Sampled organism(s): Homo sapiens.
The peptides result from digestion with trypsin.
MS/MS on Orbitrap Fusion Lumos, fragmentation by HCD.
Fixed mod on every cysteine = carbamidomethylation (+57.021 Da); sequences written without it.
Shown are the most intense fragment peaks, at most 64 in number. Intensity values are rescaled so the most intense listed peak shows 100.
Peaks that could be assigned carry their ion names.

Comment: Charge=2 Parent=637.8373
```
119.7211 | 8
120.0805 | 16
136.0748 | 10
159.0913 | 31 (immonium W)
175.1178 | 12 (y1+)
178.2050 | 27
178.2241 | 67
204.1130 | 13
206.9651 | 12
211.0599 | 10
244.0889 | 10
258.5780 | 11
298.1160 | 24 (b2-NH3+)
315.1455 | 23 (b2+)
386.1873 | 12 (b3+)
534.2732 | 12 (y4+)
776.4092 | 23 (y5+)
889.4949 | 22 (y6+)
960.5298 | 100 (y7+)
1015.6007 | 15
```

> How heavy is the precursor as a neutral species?
1273.660 Da; that is (m/z − 1.00728) times 2.

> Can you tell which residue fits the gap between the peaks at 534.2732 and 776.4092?
The spacing comes out at 242.1360. That corresponds to lysine (K) with a diglycine remnant of ubiquitin, residue mass 242.1379.

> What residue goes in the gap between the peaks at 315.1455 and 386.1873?
Subtraction gives 71.0418, which matches the residue mass of alanine (A) (71.0371).

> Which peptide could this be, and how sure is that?
WQAIK(+114.04)DLMR
P(correct): 99%

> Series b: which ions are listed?
b2 and b3.

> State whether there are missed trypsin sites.
Zero.